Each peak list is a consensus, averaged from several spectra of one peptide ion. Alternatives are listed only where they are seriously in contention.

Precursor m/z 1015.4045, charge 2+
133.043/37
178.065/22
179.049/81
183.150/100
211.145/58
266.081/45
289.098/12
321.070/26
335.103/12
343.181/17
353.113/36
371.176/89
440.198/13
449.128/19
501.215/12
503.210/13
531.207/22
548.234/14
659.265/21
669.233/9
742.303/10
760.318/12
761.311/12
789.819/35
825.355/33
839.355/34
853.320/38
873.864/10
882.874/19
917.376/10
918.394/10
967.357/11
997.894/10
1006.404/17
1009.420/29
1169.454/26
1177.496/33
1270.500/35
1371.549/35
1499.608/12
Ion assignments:
m/z 179.049: y1 +C(cam)
m/z 266.081: y2 +S
m/z 353.113: y3 +S
m/z 669.233: y6 +C(cam)GV
m/z 853.320: y8 +PS
m/z 1009.420: y9 +R
m/z 1169.454: y10 +C(cam)
m/z 1270.500: y11 +T
m/z 1371.549: y12 +T
m/z 1499.608: y13 +Q
m/z 211.145: b2 +PL
m/z 371.176: b3 +C(cam)
m/z 531.207: b4 +C(cam)
m/z 659.265: b5 +Q
m/z 760.318: b6 +T
m/z 1177.496: b9 +TC(cam)R
m/z 761.311: b12^2+ +PSC(cam)
m/z 789.819: b13^2+ +G
m/z 839.355: b14^2+ +V
m/z 882.874: b15^2+ +S
m/z 335.103: y3-H2O
m/z 742.303: b6-H2O
m/z 873.864: b15-H2O^2+
m/z 917.376: b16-H2O^2+
m/z 183.150: a2
m/z 343.181: a3
m/z 503.210: a4
m/z 1006.404: p-H2O^2+
m/z 289.098: internal C(cam)Q
m/z 321.070: internal C(cam)C(cam)
m/z 449.128: internal C(cam)C(cam)Q
m/z 501.215: internal PSC(cam)GV
m/z 133.043: imm C(cam)
Ranked matches:
1. PLC(cam)C(cam)QTTC(cam)RPSC(cam)GVSSC(cam) - confident, 99%
PTMs: carbamidomethylation on C3, carbamidomethylation on C4, carbamidomethylation on C8, carbamidomethylation on C12 and carbamidomethylation on C17
Elemental formula: C76H128N26O29S5
Share of listed intensity explained: 90%
Protein match: Keratin-associated protein 4-1 (KRTAP4-1, Q9BYQ7)
Protein positions: 105-121
Protein's organism: Homo sapiens
Residues the ladder does not order: P1-L2, P10-S11

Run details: This one is from Homo sapiens. Peptide fragmentation: HCD.